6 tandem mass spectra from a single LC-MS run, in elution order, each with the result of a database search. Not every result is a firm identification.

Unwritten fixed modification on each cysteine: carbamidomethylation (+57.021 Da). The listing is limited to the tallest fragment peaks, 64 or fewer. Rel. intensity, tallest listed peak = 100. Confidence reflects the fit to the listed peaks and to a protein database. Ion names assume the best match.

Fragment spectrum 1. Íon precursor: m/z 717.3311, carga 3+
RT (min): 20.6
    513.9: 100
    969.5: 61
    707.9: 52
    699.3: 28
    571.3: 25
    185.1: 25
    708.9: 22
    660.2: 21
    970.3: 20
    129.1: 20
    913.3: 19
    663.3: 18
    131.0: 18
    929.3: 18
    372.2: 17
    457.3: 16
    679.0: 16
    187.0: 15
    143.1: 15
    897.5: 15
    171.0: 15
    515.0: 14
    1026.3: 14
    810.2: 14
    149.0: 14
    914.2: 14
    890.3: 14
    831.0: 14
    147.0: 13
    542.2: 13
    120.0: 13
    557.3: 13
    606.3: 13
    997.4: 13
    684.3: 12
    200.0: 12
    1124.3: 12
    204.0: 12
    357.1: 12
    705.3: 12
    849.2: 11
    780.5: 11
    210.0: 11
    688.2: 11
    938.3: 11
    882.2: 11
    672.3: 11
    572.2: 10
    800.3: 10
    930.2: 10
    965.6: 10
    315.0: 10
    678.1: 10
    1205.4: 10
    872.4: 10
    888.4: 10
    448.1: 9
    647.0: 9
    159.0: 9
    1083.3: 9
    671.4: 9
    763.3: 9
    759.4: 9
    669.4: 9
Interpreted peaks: 120.0 (F immonium), 147.0 (y1), 159.0 (a2), 187.0 (b2), 200.0 (y2-H2O), 357.1 (b4), 372.2 (y4), 457.3 (y10++), 513.9 (y11++), 542.2 (y12++), 557.3 (y6), 672.3 (y7), 800.3 (y9), 849.2 (b10), 897.5 (y20++), 913.3 (y10), 938.3 (b21++), 1026.3 (y11), 1083.3 (y12), 1124.3 (b13)
Proposed peptide: GEP[Oxidation]GPP[Oxidation]GPAGFAGP[Oxidation]P[Oxidation]GADGQPGAK
Estimated confidence: 35%

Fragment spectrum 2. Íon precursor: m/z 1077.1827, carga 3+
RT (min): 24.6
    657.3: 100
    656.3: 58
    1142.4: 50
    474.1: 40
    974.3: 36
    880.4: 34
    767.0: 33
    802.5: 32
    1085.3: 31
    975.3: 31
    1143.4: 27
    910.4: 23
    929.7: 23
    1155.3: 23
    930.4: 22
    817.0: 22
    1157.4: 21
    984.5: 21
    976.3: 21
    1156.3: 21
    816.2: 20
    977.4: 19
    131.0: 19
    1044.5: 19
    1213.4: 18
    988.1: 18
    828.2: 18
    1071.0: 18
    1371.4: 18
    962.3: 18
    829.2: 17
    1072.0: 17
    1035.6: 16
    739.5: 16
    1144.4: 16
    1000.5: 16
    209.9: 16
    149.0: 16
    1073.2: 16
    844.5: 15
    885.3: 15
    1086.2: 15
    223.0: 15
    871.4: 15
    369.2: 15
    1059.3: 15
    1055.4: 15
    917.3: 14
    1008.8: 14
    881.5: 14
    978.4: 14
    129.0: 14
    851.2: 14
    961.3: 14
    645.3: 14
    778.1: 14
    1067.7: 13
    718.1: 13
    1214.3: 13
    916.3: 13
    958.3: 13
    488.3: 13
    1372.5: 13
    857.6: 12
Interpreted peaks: 474.1 (y4), 767.0 (b17++), 778.1 (b9), 816.2 (b18++), 828.2 (y8), 871.4 (b20-H2O++), 880.4 (b20++), 885.3 (y9), 958.3 (b22++), 1008.8 (b23++), 1035.6 (b24-H2O++), 1044.5 (b24++), 1059.3 (b12-H2O), 1073.2 (b25++), 1085.3 (y11), 1086.2 (y11 M+1), 1142.4 (y12), 1143.4 (y12 M+1), 1213.4 (y13), 1214.3 (y13 M+1), 1371.4 (y15), 1372.5 (y15 M+1)
Proposed peptide: GPSGPP[Oxidation]GPDGNKGEP[Oxidation]GVVGAVGTAGP[Oxidation]SGPSGLP[Oxidation]GER
Estimated confidence: 20%
Also possible: GPSGPP[Oxidation]GPDGNKGEP[Oxidation]GVVGAVGTAGPSGP[Oxidation]SGLP[Oxidation]GER, 10%

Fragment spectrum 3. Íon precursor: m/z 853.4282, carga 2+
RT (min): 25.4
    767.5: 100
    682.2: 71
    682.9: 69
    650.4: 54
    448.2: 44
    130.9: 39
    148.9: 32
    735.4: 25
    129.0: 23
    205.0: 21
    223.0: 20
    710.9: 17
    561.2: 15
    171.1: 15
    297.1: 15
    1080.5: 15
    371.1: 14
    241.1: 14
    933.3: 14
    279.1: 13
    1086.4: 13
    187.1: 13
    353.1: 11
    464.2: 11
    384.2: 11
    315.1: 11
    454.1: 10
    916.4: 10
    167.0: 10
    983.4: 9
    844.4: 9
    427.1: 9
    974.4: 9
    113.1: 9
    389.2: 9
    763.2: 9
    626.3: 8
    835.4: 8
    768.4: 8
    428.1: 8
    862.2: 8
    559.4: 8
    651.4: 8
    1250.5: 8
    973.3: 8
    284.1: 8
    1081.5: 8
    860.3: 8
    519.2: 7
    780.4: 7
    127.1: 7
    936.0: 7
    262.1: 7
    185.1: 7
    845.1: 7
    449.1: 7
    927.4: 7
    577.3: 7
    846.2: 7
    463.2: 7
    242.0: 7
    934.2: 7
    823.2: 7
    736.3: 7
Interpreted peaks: 129.0 (y1-H2O), 315.1 (a4), 448.2 (y4), 449.1 (y4 M+1), 561.2 (y5), 626.3 (b7), 682.2 (y13++), 710.9 (y14++), 767.5 (y15++), 844.4 (p-H2O++), 933.3 (b10), 934.2 (b10 M+1), 983.4 (y9), 1080.5 (y10), 1081.5 (y10 M+1), 1250.5 (y12)
Proposed peptide: GDP[Oxidation]GP[Oxidation]P[Oxidation]GPP[Oxidation]PVILP[Oxidation]GMK
Estimated confidence: 25%
Also possible: GDP[Oxidation]GP[Oxidation]P[Oxidation]GPPP[Oxidation]VILP[Oxidation]GMK, 25%; GDP[Oxidation]GP[Oxidation]P[Oxidation]GPP[Oxidation]PVILPGM[Oxidation]K, 5%; GDP[Oxidation]GP[Oxidation]P[Oxidation]GPPP[Oxidation]VILPGM[Oxidation]K, 5%

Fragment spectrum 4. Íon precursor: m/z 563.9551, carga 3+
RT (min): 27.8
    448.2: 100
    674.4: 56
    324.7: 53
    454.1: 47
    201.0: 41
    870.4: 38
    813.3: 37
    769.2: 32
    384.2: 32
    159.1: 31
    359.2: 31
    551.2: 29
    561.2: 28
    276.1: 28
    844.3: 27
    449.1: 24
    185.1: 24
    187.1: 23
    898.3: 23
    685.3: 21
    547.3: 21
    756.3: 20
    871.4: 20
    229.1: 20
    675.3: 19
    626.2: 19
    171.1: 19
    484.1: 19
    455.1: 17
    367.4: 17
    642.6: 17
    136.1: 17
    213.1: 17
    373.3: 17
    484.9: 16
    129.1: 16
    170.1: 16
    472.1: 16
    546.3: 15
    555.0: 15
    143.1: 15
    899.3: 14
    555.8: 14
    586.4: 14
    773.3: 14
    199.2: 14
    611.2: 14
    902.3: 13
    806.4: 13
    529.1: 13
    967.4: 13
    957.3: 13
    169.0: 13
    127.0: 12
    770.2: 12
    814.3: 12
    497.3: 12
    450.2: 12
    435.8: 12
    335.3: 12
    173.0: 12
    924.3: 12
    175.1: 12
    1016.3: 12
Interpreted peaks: 129.1 (y1-H2O), 173.0 (b2), 335.3 (y3), 435.8 (y8++), 448.2 (y4), 449.1 (y4 M+1), 484.1 (y9++), 551.2 (b6-H2O), 561.2 (y5 or y11++), 626.2 (b7), 674.4 (y6), 675.3 (y6 M+1), 773.3 (y7), 870.4 (y8), 871.4 (y8 M+1), 967.4 (y9), 1016.3 (b11)
Proposed peptide: GDP[Oxidation]GP[Oxidation]P[Oxidation]GPPPVILP[Oxidation]GMK
Estimated confidence: 45%
Also possible: GDP[Oxidation]GPP[Oxidation]GP[Oxidation]PPVILP[Oxidation]GMK, 20%

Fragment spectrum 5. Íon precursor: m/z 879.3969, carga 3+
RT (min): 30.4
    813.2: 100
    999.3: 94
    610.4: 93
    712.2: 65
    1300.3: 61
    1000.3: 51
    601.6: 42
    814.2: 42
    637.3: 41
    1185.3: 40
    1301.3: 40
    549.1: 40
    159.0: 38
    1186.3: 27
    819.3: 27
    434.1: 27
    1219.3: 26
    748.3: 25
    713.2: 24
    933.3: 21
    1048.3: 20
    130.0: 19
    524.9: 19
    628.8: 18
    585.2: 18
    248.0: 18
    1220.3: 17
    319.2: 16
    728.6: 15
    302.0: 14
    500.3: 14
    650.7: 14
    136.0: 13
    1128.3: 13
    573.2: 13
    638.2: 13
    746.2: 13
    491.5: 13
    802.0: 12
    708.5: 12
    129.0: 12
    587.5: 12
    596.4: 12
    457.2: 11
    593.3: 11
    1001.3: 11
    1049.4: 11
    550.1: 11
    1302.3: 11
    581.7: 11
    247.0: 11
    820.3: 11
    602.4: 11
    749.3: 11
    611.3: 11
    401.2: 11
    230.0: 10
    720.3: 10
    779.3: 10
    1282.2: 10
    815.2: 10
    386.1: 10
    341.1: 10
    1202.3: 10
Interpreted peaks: 129.0 (y1-H2O), 230.0 (a2), 341.1 (y3), 581.7 (b11++), 596.4 (y6-H2O)
Proposed peptide: EKASEQESEGSKAAHGGHSGGGSEGHK isolated at M+1
Estimated confidence: 40%

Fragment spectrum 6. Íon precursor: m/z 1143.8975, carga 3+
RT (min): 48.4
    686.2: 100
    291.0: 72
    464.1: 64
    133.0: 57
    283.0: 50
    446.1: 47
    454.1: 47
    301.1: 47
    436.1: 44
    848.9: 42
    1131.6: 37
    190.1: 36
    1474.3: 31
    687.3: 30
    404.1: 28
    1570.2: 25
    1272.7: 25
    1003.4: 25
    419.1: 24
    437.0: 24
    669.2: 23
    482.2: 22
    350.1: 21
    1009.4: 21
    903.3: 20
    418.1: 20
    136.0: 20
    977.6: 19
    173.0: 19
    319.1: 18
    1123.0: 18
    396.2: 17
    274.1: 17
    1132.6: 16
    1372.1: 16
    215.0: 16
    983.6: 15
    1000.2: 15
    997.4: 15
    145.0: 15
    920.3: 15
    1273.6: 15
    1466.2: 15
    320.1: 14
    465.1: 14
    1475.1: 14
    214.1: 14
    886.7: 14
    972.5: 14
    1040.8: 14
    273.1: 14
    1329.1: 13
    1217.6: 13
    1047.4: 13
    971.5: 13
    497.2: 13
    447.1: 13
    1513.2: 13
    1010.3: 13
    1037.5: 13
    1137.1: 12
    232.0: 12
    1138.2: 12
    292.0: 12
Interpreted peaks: none
Proposed peptide: unidentified

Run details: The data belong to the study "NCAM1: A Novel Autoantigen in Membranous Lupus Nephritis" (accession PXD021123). Sample from Homo sapiens. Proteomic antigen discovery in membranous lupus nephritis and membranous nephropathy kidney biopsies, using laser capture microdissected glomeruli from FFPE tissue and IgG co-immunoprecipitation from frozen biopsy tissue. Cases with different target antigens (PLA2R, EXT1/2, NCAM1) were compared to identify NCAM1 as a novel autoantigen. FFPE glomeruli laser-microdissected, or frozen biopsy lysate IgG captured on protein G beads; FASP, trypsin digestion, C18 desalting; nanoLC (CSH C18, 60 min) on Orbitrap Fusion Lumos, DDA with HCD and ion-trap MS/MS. The sample: material: frozen kidney biopsy tissue; extract: IgG co-immunoprecipitation (protein G beads). The proteins were cleaved with trypsin. Measured on Orbitrap Fusion Lumos (HCD). Low-resolution MS/MS; allow 0.5 m/z on fragment masses.